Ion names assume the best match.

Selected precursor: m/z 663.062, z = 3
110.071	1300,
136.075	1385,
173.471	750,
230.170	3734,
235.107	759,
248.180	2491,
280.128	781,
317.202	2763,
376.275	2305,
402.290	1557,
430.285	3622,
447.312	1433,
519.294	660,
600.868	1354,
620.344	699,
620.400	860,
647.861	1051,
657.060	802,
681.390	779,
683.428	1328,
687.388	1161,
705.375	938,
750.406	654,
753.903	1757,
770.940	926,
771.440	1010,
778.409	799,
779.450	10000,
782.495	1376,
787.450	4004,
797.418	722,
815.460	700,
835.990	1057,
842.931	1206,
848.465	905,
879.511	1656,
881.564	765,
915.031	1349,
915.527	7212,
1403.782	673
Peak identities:
376.275	y1+
447.312	y2+
787.450	y5+
681.390	y10++
779.450	y12++
835.990	y13++
317.202	b1+
430.285	b2+
683.428	b5+
782.495	b6+
881.564	b7+
600.868	b9++
770.940	b12++
402.290	a2+
657.060	precursor-H2O+++
136.075	Imm-Y
230.170	cleaved tag
771.440	b12++ isotope
Top candidate: [+229.1629]-SIPVGVVYRPNEAK[+229.1629]
Reliability: very strong, 99%
Mods: a TMT 6/10/11-plex tag on the N-terminus and a TMT 6/10/11-plex tag on K14; Formula: C85[13C]8H153N21[15N]2O24; Calculated monoisotopic mass: 1986.1668 Da; Explained intensity: 58%; Cleavages seen: 9 of 13; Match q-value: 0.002; Protein: PB1 domain-containing protein (CTHT_0071400, G0SFM7); Taxon: Chaetomium thermophilum; Precursor neutral mass: 1986.164 Da

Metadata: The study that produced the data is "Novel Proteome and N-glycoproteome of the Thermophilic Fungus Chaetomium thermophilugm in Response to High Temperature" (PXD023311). This one is from Thermochaetoides thermophila. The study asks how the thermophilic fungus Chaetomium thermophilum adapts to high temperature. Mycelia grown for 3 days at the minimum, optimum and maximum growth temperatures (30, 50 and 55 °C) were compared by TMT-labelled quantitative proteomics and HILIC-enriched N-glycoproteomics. Sample details: strain: CGMCC 3.17990; material: mycelium; medium: CCM medium; time: 3 days growth; temperature: 30, 50 and 55 °C mixed in one TMT set; fraction: 4. enzyme=trypsin. Fragmentation: HCD; instrument: Q Exactive Plus.